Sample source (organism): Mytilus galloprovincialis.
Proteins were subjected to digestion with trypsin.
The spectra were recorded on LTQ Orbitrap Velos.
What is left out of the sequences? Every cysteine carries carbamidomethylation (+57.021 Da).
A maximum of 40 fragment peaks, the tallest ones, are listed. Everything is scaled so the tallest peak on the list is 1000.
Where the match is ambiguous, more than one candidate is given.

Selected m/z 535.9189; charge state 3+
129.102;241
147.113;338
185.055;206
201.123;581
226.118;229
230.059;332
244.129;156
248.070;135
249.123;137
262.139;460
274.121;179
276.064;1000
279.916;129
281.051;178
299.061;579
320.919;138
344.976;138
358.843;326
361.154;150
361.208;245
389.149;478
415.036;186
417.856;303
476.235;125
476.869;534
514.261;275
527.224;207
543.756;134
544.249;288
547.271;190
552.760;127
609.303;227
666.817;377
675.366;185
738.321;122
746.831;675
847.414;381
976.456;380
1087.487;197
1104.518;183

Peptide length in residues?
Residues: 14.

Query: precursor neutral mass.
The m/z less the proton mass (1.00728), all multiplied by 3, is 1604.735 Da.

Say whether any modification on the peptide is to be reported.
No, nothing to report.

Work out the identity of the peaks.
y_1 +K = 147.113; y_2 +D = 262.139; y_3 +V = 361.208; y_4 +D = 476.235; y_5 +A = 547.271; y_6 +K = 675.366; y_8 +GD = 847.414; y_9 +E = 976.456; y_10 +Q = 1104.518; y_10 2+ = 552.760; y_11 2+ +I = 609.303; y_12 2+ +D = 666.817; y_13 2+ +C = 746.831; b_2 +IC = 274.121; b_3 +D = 389.149; y_1-H2O = 129.102; y_2-H2O = 244.129; y_10-NH3 = 1087.487; y_10-H2O 2+ = 543.756; y_10-NH3 2+ = 544.249; y_13-NH3 2+ = 738.321; a_3 = 361.154; int(CD-CO) = 248.070; int(CD) = 276.064

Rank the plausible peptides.
ICDIQEGDKADVDK, probability 99%

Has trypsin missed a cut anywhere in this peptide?
Number missed: 1, directly after K9.